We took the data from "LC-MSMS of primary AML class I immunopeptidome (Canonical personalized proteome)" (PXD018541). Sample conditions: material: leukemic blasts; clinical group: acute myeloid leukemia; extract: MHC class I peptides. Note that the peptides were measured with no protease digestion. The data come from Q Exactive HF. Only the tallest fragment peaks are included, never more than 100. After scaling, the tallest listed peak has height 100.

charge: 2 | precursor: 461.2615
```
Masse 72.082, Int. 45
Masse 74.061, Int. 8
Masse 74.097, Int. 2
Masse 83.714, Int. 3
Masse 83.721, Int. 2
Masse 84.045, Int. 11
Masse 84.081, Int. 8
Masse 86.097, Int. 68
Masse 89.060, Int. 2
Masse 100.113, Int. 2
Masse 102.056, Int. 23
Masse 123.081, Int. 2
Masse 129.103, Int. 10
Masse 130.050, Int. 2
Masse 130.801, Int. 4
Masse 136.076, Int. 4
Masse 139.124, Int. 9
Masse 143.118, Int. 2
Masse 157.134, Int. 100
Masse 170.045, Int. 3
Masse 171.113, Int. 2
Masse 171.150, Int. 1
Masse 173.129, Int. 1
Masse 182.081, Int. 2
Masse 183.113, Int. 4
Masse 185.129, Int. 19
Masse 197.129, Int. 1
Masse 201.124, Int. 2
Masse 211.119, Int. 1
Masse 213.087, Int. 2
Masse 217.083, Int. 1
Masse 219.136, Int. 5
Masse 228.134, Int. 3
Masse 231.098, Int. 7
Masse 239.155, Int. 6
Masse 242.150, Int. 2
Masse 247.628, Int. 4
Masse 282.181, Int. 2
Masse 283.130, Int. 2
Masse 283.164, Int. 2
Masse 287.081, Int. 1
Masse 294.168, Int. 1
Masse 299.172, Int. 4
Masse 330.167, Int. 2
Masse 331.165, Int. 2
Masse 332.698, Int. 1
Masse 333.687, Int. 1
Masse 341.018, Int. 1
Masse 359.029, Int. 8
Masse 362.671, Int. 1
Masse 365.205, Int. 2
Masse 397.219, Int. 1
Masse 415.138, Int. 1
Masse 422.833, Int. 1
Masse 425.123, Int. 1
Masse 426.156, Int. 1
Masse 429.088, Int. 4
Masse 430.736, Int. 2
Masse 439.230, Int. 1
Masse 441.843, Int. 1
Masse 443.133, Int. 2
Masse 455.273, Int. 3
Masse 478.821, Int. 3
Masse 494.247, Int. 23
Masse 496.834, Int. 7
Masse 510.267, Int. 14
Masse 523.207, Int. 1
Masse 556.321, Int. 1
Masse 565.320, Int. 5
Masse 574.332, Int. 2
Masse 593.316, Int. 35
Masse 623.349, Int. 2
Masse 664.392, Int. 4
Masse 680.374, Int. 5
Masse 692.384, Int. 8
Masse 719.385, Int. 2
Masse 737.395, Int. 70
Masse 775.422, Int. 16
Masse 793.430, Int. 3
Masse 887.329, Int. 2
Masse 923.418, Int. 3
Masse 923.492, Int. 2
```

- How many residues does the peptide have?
  A total of 9 residues.

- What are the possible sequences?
  AIGGIARTY
Match probability: 99%
Next best: none found

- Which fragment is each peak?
  Imm-T = 74.061, Imm-L/I = 86.097, Imm-Y = 136.076, internal IG-CO = 143.118, a2 = 157.134, internal IG = 171.113, y1 = 182.081, b2 = 185.129, internal IGG = 228.134, b3 = 242.150, y2 = 283.130, b4 = 299.172, y3 = 439.230, y4 = 510.267, y5 = 623.349, y6 = 680.374, y7-H2O = 719.385, y7 = 737.395

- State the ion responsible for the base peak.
  The peak at m/z 157.134 belongs to a2, i.e. the first 2 residues (AI), charge 1+, minus CO.

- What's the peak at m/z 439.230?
  At m/z 439.230: y3, corresponding to the last 3 residues (RTY), charge 1+.